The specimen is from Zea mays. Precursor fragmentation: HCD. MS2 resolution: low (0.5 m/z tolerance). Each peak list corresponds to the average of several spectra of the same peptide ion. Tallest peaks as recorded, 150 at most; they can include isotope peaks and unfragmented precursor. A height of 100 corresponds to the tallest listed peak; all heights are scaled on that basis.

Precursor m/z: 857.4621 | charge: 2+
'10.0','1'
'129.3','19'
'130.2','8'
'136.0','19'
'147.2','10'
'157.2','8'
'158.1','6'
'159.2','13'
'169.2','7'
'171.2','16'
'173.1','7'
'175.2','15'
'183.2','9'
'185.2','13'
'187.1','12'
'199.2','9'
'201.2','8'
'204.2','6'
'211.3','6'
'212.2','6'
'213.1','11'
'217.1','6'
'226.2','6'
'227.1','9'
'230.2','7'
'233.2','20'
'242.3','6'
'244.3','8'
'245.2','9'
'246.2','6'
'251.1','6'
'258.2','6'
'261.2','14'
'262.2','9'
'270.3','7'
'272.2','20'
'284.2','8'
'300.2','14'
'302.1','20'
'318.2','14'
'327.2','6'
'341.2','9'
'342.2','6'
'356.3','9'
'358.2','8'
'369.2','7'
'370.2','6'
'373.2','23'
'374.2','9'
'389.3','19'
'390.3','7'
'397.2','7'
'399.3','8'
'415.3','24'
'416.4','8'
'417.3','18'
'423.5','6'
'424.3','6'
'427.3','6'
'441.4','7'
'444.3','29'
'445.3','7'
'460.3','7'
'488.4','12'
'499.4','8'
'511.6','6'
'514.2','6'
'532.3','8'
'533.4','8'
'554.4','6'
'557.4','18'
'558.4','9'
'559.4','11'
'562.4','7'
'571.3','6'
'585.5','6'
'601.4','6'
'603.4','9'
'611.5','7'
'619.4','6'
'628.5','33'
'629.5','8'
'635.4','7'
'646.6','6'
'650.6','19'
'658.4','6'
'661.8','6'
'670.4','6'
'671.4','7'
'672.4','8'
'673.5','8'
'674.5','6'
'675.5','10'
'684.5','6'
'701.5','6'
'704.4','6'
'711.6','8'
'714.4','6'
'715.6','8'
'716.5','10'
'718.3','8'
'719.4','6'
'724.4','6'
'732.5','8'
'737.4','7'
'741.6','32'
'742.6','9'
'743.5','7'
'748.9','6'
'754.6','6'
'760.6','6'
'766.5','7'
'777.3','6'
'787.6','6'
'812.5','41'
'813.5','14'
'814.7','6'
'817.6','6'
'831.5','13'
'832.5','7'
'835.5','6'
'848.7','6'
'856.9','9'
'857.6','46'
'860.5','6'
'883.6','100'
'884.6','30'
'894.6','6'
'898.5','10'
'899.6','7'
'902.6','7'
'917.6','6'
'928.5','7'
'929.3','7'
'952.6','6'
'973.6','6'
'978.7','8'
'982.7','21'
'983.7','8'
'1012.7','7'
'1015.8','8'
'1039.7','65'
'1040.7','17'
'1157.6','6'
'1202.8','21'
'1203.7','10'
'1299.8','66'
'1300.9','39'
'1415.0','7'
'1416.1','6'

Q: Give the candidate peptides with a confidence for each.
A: LGEDPYGVAALALAPTR
Certainty: 99%

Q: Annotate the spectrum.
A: y1-18 at 157.2, b2 at 171.2, y1 at 175.2, y2-18 at 258.2, a3 at 272.2, b3 at 300.2, y3-17 at 356.3, y3 at 373.2, b4-18 at 397.2, b4 at 415.3, b4 isotope at 416.4, y4-17 at 427.3, y4 at 444.3, y4 isotope at 445.3, y5 at 557.4, y5 isotope at 558.4, y6-17 at 611.5, y6 at 628.5, y6 isotope at 629.5, y13^2 at 650.6, b6 at 675.5, a7 at 704.4, b7-18 at 714.4, b7 at 732.5, y7 at 741.6, y7 isotope at 742.6, y8 at 812.5, y8 isotope at 813.5, b8 at 831.5, b8 isotope at 832.5, y9 at 883.6, y9 isotope at 884.6, b9 at 902.6, b10 at 973.6, y10 at 982.7, y10 isotope at 983.7, y11 at 1039.7, y11 isotope at 1040.7, b12 at 1157.6, y12 at 1202.8, y12 isotope at 1203.7, y13 at 1299.8, y13 isotope at 1300.9

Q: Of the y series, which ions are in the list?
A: y1, y3, y4, y5, y6, y7, y8, y9, y10, y11, y12 and y13.

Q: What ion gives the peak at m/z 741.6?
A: At m/z 741.6: y7, corresponding to the last 7 residues (LALAPTR), charge 1+.

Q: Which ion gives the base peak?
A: Assignment for m/z 883.6: y9, i.e. the last 9 residues (AALALAPTR), charge 1+.

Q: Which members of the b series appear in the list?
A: b2, b3, b4, b6, b7, b8, b9, b10 and b12.